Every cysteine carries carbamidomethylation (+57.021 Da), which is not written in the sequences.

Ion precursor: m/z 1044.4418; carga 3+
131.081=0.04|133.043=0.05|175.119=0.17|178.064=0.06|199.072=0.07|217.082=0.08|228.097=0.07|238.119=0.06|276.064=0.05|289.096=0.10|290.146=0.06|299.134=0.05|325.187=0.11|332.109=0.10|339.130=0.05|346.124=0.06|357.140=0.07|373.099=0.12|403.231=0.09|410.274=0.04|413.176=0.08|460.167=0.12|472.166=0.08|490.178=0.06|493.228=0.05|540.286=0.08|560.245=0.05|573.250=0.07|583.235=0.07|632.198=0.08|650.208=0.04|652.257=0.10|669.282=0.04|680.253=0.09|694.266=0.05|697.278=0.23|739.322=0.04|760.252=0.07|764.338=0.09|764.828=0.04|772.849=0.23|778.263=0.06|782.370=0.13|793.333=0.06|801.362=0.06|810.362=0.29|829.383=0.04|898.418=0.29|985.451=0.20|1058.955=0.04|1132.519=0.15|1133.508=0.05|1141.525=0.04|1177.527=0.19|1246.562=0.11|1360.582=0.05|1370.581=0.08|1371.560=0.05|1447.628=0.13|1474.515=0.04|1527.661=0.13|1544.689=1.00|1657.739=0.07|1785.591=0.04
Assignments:
m/z 1544.689: y13
m/z 898.418: y7
m/z 772.849: y13 2+
m/z 985.451: y8
m/z 175.119: y1
m/z 1132.519: y9
m/z 1447.628: y12
m/z 1527.661: y13-NH3
m/z 1246.562: y10
m/z 325.187: PLN internal
m/z 289.096: CQ internal
m/z 403.231: y3
m/z 764.338: y13-NH3 2+
m/z 540.286: y4
m/z 1370.581: y23-H2O 2+
m/z 413.176: PSNN internal
m/z 346.124: a3
m/z 290.146: y2
m/z 801.362: y6
m/z 299.134: PSN internal
m/z 493.228: y8 2+
m/z 133.043: Imm-C(cam)
m/z 276.064: DC internal
m/z 560.245: PSNNF internal
m/z 829.383: y14 2+
Leading candidate: (ac)-SEDCQPCACPLNIPSNNFSPTCHLDR
Assignment confidence: almost certain
Close rivals: nothing close
Mods: acetylation on the N-terminus
Elemental formula: C127H195N39O46S4
Monoisotopic mass: 3130.3001 Da
Explained intensity: 54%
Bond coverage: 12 of 25
Source protein: Laminin subunit alpha-2 (LAMA2, P24043)
Residues: 801-826
Taxon: Homo sapiens
Precursor neutral mass: 3130.304 Da
Residues whose order the peaks leave open: S1-N12, S15-N16, T21-C22

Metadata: The analysed material came from Homo sapiens. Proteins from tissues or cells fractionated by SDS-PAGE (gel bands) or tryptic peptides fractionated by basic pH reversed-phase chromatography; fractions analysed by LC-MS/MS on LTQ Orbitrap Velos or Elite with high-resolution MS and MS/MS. Conditions of this sample: clinical group: histologically normal; time: adult; material: testis; extract: basic reversed-phase peptide fractionation; method: basic reversed-phase fractionation, LTQ Orbitrap Elite; fraction: 14. Frag. method: HCD.